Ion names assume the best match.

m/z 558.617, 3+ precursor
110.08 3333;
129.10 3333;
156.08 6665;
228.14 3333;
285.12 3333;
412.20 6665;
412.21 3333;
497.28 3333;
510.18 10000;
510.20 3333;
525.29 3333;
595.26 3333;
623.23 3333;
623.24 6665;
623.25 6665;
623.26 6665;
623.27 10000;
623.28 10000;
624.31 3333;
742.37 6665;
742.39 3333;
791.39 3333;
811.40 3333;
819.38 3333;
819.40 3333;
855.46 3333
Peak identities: y1 +H at 156.08; y2 +E at 285.12; y6 at 742.37; y7 +L at 855.46; b2 +RA at 228.14; b4 +S(ph)D at 510.18; b5 +I at 623.25; b7 +PV at 819.38; b4-H3PO4 at 412.20; b5-H3PO4 at 525.29; a5 at 595.26
Sequence: RAS(ph)DIPVLETVKEH
Posterior probability: 99%
Molecular formula: C69H117N20O26P; Monoisotopic mass: 1672.8186 Da; Explained intensity: 45%; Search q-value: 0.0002; Protein match: SPARK domain-containing protein (CHLRE_14g618550v5, A0A2K3CXS2); Position in protein: 754-767; Protein's organism: Chlamydomonas reinhardtii; Observed mass: 1672.829 Da; Residues the ladder does not order: R1-A2, S3-D4, P6-V7, E9-K12

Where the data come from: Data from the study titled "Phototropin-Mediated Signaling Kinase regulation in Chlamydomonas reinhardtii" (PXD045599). Organism(s): Chlamydomonas reinhardtii. The protease used was trypsin. The peptides were measured on TripleTOF 5600.